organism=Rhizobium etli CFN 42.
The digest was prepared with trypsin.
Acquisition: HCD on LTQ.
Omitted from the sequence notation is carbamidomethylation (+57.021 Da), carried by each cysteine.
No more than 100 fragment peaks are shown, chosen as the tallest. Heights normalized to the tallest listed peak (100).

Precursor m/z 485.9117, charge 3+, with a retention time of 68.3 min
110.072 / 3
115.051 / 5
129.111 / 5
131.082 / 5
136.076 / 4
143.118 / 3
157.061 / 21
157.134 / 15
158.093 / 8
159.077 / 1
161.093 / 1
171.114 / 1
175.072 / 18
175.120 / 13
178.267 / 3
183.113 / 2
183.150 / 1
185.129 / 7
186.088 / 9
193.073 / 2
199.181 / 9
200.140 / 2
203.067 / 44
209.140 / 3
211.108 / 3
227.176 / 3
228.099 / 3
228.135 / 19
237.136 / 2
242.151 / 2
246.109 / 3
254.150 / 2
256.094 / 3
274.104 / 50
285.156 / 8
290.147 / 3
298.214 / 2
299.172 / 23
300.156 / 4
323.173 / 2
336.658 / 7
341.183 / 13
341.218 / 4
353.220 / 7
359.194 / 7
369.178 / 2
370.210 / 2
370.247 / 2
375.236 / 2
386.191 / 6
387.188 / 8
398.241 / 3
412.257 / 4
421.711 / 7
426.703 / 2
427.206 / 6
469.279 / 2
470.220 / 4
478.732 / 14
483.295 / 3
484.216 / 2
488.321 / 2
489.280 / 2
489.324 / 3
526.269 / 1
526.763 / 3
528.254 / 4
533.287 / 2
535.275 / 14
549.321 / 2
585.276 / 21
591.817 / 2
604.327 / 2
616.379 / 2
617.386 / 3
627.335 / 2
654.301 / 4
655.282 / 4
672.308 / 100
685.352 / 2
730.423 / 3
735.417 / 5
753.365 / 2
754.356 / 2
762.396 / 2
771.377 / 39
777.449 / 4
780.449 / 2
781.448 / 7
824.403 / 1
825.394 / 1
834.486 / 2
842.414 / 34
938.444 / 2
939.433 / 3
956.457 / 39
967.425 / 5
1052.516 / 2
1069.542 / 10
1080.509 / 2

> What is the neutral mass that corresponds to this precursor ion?
1454.713 Da, the result of (m/z minus 1.00728) times 3.

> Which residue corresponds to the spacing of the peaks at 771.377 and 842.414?
The spacing of 71.037 matches alanine (A), whose residue mass is 71.037.

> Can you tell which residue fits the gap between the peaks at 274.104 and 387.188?
Between the peaks lies a gap of 113.084, matching leucine or isoleucine (L/I), for which the residue mass is 113.084.

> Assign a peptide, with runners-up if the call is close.
  SDAIINAVSGTHDR: high, 99%

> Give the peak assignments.
y6 (672.308), b3 (274.104), b2 (203.067), y7 (771.377), y9 (956.457), y8 (842.414), int INA (299.172), y5 (585.276), int IN (228.135), a2 (175.072), int AI-CO (157.134), y10^2 (535.275), y9^2 (478.732), y1 (175.120), y10 (1069.542), int II-CO (199.181), int NA (186.088), int NAV (285.156), b4 (387.188), y1-NH3 (158.093), int AI (185.129), y6^2 (336.658), a4 (359.194), y8^2 (421.711), y7^2 (386.191), y3 (427.206), int GT-CO (131.082), int AIIN (412.257), y6-H2O (654.301), y4 (528.254), y9-NH3^2 (470.220), y6-NH3 (655.282), int IIN (341.218), int DAI (300.156), int II (227.176), y9-NH3 (939.433), y10-NH3^2 (526.763), int AV-CO (143.118), a3 (246.109), y2 (290.147), b3-H2O (256.094), int INAV (398.241), imm(H) (110.072), b7 (685.352), y11^2 (591.817), int AII (298.214), b4-H2O (369.178), int IN-CO (200.140), y10-NH3 (1052.516), y12^2 (627.335), y7-H2O (753.365), y9-H2O (938.444), y7-NH3 (754.356), int AV (171.114), y10-H2O^2 (526.269), y8-NH3 (825.394), int GT (159.077), y8-H2O (824.403)

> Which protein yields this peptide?
Hypothetical conserved protein (RHE_CH02340, Q2K7R6), residues 693 to 706.

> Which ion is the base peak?
The peak at m/z 672.308 belongs to y6, i.e. the last 6 residues (SGTHDR), charge 1+.